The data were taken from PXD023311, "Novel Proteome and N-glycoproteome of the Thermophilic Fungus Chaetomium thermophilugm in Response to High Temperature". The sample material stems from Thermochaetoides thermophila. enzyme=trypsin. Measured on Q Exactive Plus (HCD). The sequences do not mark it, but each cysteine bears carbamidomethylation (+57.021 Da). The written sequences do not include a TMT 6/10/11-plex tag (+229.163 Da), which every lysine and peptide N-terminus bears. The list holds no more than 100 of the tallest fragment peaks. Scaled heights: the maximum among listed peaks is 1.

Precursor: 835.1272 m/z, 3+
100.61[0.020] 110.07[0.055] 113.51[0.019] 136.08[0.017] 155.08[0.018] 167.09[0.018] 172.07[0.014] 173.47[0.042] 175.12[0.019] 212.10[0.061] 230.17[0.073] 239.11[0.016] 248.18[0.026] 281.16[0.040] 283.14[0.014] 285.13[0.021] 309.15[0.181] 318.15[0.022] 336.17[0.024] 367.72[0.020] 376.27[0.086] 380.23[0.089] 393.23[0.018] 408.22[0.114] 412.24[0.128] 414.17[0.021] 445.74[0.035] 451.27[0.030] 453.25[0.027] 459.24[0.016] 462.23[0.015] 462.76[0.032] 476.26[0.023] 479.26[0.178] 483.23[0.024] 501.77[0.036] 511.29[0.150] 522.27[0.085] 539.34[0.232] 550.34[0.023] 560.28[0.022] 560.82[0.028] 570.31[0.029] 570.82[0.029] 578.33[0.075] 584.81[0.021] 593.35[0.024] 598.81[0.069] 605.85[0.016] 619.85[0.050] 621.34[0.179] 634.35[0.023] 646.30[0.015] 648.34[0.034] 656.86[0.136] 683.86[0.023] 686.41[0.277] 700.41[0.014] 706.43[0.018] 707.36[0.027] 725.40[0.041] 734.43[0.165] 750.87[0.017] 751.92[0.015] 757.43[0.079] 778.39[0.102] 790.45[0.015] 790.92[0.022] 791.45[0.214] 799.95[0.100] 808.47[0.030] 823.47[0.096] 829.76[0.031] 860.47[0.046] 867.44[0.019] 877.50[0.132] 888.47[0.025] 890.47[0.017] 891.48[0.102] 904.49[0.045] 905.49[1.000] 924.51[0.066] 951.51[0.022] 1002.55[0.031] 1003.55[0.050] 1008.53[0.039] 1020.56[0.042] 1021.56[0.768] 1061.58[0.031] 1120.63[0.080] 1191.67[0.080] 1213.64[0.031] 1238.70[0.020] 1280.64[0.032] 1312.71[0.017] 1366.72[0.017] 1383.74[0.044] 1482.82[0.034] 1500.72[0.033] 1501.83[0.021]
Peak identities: 376.27 is y1 +K, 539.34 is y2 +Y, 686.41 is y3 +F, 823.47 is y4 +H, 412.24 is y4(2+), 924.51 is y5 +T, 462.76 is y5(2+), 1021.56 is y6 +P, 511.29 is y6(2+), 1120.63 is y7 +V, 560.82 is y7(2+), 1191.67 is y8 +A, 1501.83 is y11 +PNV, 799.95 is y12(2+) +P, 393.23 is b1 +Y, 522.27 is b2 +E, 621.34 is b3 +V, 734.43 is b4 +I, 791.45 is b5 +G, 905.49 is b6 +N, 1002.55 is b7 +P, 1213.64 is b9 +PN, 1312.71 is b10 +V, 1383.74 is b11 +A, 1482.82 is b12 +V, 1003.55 is y6-H2O, 888.47 is b6-NH3, 1366.72 is b11-NH3, 593.35 is a3, 706.43 is a4, 877.50 is a6, 172.07 is int GN, 212.10 is int NP, 239.11 is int TH, 285.13 is int HF, 309.15 is int NPP, 318.15 is int PTH-H2O, 336.17 is int PTH, 408.22 is int PPNV, 479.26 is int PPNVA, 483.23 is int PTHF, 578.33 is int PPNVAV, 646.30 is int PTHFY, 110.07 is immonium H, 136.08 is immonium Y, 230.17 is intact tag
Ranked matches:
1. YEVIGNPPNVAVPTHFYK | confident, 99%
Modifications: only the fixed ones; Chemical formula: C113[13C]8H181N25[15N]2O30; Theoretical neutral mass: 2502.3677 Da; Intensity explained: 74%; Measured neutral mass: 2502.360 Da